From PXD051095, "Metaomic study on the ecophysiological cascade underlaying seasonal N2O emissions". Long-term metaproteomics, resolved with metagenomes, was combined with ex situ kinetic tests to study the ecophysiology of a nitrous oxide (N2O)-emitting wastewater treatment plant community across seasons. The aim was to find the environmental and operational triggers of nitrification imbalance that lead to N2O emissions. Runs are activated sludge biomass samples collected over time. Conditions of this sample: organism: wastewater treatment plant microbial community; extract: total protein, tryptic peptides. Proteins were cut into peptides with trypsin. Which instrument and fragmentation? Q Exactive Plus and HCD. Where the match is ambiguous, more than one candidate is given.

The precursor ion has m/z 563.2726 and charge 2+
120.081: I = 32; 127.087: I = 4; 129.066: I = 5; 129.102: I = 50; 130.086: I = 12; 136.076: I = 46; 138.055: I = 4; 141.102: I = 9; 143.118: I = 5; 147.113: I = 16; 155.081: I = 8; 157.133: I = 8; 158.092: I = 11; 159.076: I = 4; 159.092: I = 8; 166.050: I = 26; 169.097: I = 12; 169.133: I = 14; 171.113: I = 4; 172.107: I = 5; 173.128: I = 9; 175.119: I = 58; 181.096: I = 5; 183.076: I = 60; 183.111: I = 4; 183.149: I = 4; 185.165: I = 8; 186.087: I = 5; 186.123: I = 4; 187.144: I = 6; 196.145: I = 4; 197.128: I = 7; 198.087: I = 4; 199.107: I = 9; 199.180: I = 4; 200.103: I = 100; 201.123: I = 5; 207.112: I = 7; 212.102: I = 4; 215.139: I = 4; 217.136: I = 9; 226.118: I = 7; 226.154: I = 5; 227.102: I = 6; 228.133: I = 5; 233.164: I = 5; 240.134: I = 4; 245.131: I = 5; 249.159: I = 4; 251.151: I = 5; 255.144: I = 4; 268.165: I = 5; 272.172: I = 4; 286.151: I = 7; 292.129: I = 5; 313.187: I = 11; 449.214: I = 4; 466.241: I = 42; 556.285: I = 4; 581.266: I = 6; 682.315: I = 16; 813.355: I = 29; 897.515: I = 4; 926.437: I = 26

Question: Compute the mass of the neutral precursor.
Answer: 1124.531 Da, where the mass equals 2 times (m/z − 1.00728).

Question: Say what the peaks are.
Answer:
| m/z | ion |
|---|---|
| 175.119 | y1 |
| 466.241 | y3 |
| 581.266 | y4 |
| 682.315 | y5 |
| 813.355 | y6 |
| 926.437 | y7 |
| 200.103 | b2 |
| 313.187 | b3 |
| 158.092 | y1-NH3 |
| 286.151 | y2-NH3 |
| 449.214 | y3-NH3 |
| 183.076 | b2-NH3 |
| 172.107 | a2 |
| 217.136 | int(IM-CO) |
| 245.131 | int(IM) |
| 292.129 | int(YQ) |
| 136.076 | imm(Y) |

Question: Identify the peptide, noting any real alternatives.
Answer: AQIMTDYQR
P(correct): 99%

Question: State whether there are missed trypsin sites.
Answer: No.

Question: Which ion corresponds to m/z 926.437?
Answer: The peak at m/z 926.437 comes from y7, that is, the last 7 residues (IMTDYQR), charge 1+.

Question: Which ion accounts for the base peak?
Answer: m/z 200.103: b2, the first 2 residues (AQ), charge 1+.